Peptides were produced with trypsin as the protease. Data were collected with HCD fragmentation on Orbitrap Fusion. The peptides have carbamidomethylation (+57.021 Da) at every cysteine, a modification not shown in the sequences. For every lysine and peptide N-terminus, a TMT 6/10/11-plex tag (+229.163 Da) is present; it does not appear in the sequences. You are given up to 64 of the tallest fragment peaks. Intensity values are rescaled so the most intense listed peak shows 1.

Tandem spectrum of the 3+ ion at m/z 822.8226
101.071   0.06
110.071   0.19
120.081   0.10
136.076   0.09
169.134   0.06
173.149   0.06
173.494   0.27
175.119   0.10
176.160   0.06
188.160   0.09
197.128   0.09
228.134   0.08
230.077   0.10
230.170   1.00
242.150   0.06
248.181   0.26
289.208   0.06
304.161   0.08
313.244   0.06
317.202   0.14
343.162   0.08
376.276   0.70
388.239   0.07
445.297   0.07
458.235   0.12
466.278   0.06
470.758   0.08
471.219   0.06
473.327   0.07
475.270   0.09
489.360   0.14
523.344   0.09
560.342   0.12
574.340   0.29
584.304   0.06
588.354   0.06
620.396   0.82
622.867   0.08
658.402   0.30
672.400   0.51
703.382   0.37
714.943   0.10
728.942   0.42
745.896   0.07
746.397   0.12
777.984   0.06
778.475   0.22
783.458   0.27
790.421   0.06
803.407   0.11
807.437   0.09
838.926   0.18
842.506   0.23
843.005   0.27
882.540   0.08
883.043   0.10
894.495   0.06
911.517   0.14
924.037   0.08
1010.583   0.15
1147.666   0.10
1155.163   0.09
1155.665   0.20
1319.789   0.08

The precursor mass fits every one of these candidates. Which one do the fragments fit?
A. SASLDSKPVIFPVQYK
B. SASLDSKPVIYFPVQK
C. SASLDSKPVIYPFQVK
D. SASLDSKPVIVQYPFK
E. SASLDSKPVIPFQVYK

Answer: D

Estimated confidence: near certain, 99%
Peak labels: 376.28 (y1), 523.34 (y2), 620.40 (y3), 783.46 (y4), 911.52 (y5), 1010.58 (y6), 1319.79 (y9), 882.54 (y11++), 317.20 (b1), 388.24 (b2), 475.27 (b3), 588.35 (b4), 703.38 (b5), 790.42 (b6), 1147.67 (b7), 574.34 (b7++), 622.87 (b8++), 672.40 (b9++), 728.94 (b10++), 778.48 (b11++), 842.51 (b12++), 924.04 (b13++), 894.50 (y5-NH3), 289.21 (a1), 169.13 (internal PV-CO), 197.13 (internal PV), 228.13 (internal VQ), 445.30 (internal SK), 101.07 (imm Q), 120.08 (imm F), 136.08 (imm Y), 230.17 (intact tag), 843.01 (b12++ isotope), 883.04 (y11++ isotope)